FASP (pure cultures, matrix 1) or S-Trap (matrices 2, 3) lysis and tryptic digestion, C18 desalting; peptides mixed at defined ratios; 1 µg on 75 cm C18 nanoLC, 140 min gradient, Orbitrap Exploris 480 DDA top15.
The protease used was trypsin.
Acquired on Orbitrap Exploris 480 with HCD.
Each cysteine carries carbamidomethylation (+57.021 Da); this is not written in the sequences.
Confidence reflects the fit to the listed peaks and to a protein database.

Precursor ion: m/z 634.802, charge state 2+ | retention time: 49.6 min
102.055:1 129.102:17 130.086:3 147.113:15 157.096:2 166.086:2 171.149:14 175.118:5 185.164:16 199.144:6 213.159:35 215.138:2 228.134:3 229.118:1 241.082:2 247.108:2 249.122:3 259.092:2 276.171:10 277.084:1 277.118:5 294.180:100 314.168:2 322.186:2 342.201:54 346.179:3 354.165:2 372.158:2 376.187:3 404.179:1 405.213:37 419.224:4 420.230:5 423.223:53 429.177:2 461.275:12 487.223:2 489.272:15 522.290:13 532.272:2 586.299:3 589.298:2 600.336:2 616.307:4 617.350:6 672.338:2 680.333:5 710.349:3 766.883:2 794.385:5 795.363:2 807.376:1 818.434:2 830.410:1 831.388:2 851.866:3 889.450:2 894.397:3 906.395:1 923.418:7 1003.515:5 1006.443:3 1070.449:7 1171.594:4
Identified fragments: y1 +R (175.12); y2 +F (322.19); y6 (680.33); y8 +EN (923.42); y9 +M[Oxidation] (1070.45); b2 +VV (199.14); b3 +M[Oxidation] (346.18); y8-NH3 (906.40); a2 (171.15); imm E (102.06)
Best hit: VVM[Oxidation]ENGTAEFR
Est. probability: 90%
Runners-up: none
Mods: oxidation on M3
Molecular formula: C53H85N15O19S
Explained intensity: 10%